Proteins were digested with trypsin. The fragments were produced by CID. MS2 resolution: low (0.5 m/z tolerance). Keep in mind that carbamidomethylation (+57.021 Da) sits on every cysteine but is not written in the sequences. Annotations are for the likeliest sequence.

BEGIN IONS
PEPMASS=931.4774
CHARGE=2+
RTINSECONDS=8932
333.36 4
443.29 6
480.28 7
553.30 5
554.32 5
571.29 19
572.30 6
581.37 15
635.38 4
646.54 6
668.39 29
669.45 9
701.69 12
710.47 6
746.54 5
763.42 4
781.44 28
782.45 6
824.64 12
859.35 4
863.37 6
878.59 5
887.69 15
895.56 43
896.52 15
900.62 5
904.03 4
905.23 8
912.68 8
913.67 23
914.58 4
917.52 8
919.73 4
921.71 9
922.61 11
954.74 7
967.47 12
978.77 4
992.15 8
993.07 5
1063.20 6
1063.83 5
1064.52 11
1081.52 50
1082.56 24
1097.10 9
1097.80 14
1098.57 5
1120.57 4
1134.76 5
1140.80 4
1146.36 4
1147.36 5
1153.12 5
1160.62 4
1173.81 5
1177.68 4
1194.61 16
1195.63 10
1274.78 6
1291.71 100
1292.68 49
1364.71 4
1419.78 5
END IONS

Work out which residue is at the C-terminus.
Arginine (R)

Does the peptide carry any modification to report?
No, there is none to report.

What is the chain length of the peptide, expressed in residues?
It has 16 residues.

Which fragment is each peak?
y3: 333.36
y4: 480.28
y5: 581.37
y8: 895.56
y9: 1081.52
y11: 1291.71
y11++: 646.54
y12: 1419.78
y12++: 710.47
y14++: 824.64
b4: 443.29
b5: 571.29
b8: 967.47
b5-H2O: 553.30
b5-NH3: 554.32
b12-H2O: 1364.71
y6 or b6: 668.39
y7 or b7: 781.44
b9-NH3 or y9-NH3: 1064.52
y10 or b10: 1194.61
precursor-H2O++: 922.61
b5 M+1: 572.30
y8 M+1: 896.52
y9 M+1: 1082.56
y11 M+1: 1292.68

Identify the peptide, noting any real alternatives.
VDLDQPIWNLSTFTGR (99%)

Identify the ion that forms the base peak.
The ion observed at m/z 1291.71 is y11. It represents the last 11 residues (PIWNLSTFTGR), charge 1+.